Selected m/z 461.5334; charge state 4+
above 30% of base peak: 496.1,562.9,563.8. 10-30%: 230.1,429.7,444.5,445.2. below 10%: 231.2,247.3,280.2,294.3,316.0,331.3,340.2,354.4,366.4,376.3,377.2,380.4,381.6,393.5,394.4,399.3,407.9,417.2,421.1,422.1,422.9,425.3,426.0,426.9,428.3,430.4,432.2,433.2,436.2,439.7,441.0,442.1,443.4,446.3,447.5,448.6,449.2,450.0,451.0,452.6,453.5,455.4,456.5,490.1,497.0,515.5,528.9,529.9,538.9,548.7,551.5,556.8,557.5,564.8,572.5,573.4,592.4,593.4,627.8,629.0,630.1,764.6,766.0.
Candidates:
#1 [TMT6plex]-K[TMT6plex]AEGAPNQGRK[TMT6plex] | fairly confident
Precursor error: +0.0 ppm; Matched intensity: 7%; Bond coverage: 5 of 10
Peak annotations: {"y1+": 376.3, "y8++": 528.9, "y9++": 593.4, "y10++": 629.0, "b8++": 627.8, "y1+ isotope": 377.2}

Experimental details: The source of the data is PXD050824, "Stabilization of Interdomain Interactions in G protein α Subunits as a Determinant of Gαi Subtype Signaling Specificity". The sample material stems from Homo sapiens. enzyme=trypsin. Spectra were acquired by CID fragmentation; the instrument was Orbitrap Fusion. Fragments were measured at unit resolution, so match them within 0.5 m/z.